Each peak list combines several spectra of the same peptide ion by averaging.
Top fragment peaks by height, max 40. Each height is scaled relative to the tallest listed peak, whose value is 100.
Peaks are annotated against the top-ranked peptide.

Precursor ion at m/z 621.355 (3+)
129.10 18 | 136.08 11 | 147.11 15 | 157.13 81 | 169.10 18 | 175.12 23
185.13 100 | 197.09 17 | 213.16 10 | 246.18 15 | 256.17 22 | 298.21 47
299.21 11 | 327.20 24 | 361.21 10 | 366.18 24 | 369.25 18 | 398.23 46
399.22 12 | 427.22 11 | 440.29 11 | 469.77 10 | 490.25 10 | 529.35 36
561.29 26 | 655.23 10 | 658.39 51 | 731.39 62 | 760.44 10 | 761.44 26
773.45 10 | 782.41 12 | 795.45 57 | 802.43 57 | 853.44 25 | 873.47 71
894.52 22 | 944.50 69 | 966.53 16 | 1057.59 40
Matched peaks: 169.10 -> b1+; 175.12 -> y1+; 256.17 -> internal-AAL; 366.18 -> internal-VHE; 398.23 -> y7++; 529.35 -> y5+; 658.39 -> y6+; 795.45 -> y7+; 894.52 -> y8+
Suggested sequence: [Propionamide]-PSLSKEAALVHEALVAR - 90%
Mods: propionamide on the N-terminus
Formula: C82H140N24O25
Calculated monoisotopic mass: 1861.0421 Da
Protein match: GTP cyclohydrolase 1 (folE, P0A6T5)
Location: 2-18
Protein's organism: Escherichia coli

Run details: The biological source of the sample is Escherichia coli. Ion dissociation was performed by HCD.